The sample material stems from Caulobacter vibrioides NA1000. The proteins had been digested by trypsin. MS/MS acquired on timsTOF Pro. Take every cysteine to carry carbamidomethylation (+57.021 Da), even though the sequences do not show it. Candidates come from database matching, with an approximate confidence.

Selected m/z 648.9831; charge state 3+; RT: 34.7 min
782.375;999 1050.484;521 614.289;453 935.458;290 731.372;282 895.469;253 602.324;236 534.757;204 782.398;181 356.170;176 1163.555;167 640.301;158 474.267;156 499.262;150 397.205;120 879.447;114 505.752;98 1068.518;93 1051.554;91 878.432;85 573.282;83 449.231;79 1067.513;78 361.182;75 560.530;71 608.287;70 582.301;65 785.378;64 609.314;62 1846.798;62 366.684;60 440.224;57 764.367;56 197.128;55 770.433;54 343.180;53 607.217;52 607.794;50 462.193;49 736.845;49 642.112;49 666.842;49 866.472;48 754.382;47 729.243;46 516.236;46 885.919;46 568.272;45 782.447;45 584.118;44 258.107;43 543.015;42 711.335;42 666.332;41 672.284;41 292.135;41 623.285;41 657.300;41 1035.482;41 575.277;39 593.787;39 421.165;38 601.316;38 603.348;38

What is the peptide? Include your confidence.
GRGEVDPALDGFEQIDAR
Est. probability: 99%

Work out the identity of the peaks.
361.182  y3
474.267  y4
602.324  y5
731.372  y6
878.432  y7
935.458  y8
1050.484  y9
1163.555  y10
666.332  y12(2+)
499.262  b5
614.289  b6
711.335  b7
356.170  b7(2+)
782.375  b8
895.469  b9
505.752  b10(2+)
1067.513  b11
607.794  b12(2+)
885.919  b17(2+)
573.282  y10-H2O(2+)
764.367  b8-H2O
754.382  a8
258.107  internal EQ
397.205  internal DPAL
1068.518  b11+i

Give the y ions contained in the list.
y3, y4, y5, y6, y7, y8, y9, y10 and y12.

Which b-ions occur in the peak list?
b5, b6, b7, b8, b9, b10, b11, b12 and b17.

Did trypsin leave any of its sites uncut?
Uncut after R2; total 1.

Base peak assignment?
m/z 782.375 is identified as b8, representing the first 8 residues (GRGEVDPA), charge 1+.